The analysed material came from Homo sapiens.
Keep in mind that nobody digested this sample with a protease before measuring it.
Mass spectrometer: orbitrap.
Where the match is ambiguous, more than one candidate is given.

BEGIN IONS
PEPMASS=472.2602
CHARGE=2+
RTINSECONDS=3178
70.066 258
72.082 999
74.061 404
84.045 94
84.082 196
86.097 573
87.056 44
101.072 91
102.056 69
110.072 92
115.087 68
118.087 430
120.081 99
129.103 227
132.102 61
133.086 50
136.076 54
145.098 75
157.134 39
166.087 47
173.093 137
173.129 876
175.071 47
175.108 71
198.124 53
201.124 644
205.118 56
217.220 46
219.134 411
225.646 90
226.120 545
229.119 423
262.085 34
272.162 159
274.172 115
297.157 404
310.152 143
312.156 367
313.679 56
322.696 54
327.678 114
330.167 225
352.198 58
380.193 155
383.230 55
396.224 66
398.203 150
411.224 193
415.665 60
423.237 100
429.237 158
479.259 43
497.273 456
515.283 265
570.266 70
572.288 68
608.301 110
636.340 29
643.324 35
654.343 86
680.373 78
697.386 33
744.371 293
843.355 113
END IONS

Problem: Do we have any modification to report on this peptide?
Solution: None.

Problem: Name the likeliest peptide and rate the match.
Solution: VETVPQATV
Probability: 99%

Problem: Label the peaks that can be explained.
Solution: 118.09: y(1) | 219.13: y(2) | 515.28: y(5) | 229.12: b(2) | 330.17: b(3) | 429.24: b(4) | 654.34: b(6) | 272.16: y(3)-H2O | 497.27: y(5)-H2O | 697.39: y(7)-H2O | 312.16: b(3)-H2O | 411.22: b(4)-H2O | 636.34: b(6)-H2O | 201.12: a(2) | 145.10: int(AT-CO) | 173.09: int(AT) | 198.12: int(PQ-CO) | 226.12: int(PQ) | 297.16: int(PQA) | 396.22: int(VPQA) | 398.20: int(PQAT) | 70.07: imm. P | 72.08: imm. V | 74.06: imm. T | 84.05: imm. E-H2O | 101.07: imm. Q | 102.06: imm. E

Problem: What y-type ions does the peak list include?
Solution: y1, y2 and y5.

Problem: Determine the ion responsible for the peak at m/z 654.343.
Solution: That peak, m/z 654.343, is b(6): the first 6 residues (VETVPQ), charge 1+.

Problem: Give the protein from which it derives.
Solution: Histone-lysine N-methyltransferase NSD3 (NSD3, Q9BZ95), residues 604 to 612.